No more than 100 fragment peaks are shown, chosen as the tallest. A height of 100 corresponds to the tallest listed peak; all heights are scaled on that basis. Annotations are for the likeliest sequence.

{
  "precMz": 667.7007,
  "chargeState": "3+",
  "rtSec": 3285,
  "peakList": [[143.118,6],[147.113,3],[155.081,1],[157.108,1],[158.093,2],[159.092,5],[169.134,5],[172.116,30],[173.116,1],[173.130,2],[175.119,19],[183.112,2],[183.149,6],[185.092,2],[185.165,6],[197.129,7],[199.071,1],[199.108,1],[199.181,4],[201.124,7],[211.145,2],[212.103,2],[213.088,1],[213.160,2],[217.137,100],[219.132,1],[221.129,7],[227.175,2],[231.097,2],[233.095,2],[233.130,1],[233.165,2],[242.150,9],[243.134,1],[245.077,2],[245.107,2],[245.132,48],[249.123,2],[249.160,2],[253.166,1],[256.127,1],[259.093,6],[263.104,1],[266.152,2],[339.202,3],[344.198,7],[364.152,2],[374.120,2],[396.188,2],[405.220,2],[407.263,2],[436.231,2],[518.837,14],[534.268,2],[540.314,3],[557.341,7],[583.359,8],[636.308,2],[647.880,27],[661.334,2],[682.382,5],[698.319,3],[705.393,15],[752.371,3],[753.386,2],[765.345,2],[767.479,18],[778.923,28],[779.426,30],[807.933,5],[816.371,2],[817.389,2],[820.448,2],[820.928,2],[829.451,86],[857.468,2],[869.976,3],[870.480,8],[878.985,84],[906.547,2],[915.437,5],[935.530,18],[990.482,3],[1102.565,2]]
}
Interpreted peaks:
- 175.119: y1
- 557.341: y5
- 767.479: y7
- 518.837: y9^2+
- 583.359: y10^2+
- 647.880: y11^2+
- 705.393: y12^2+
- 778.923: y13^2+
- 829.451: y14^2+
- 878.985: y15^2+
- 935.530: y16^2+
- 245.132: b2
- 344.198: b3
- 157.108: y1-H2O
- 158.093: y1-NH3
- 540.314: y5-NH3
- 906.547: y8-NH3
- 820.448: y14-H2O^2+
- 869.976: y15-H2O^2+
- 217.137: a2
- 169.134: internal PV-CO
- 173.130: internal VT-CO
- 183.112: internal VT-H2O
- 183.149: internal PL-CO
- 185.165: internal LV-CO
- 197.129: internal PV
- 201.124: internal VT
- 211.145: internal PL
- 213.160: internal LV
- 221.129: internal TF-CO
- 231.097: internal EE-CO
- 243.134: internal EL
- 245.077: internal DE
- 249.123: internal TF
- 259.093: internal EE
- 263.104: internal FD
- 364.152: internal TFD
- 374.120: internal DEE
- 407.263: internal PLPV
- 779.426: y13^2+ 13C
Possible identities:
1) MLVTFDEELRPLPVSVR (0.99)
PTMs: none
Formula: C90H149N23O26S
Calculated mass: 2000.0765 Da
Error: +1.9 ppm
Explained intensity: 81%
Bond coverage: 11 of 16
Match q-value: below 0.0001
From protein: 26S proteasome non-ATPase regulatory subunit 2 (Psmd2, Q8VDM4)
Protein's organism: Mus musculus

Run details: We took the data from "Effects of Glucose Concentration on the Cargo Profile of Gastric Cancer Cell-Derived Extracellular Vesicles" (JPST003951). Sampled organism(s): Mus musculus. The sample: strain: GAN-KP gastric cancer cells; material: extracellular vesicles from conditioned medium. Enzymatic digestion was performed using trypsin. What were the spectra measured on? Q Exactive.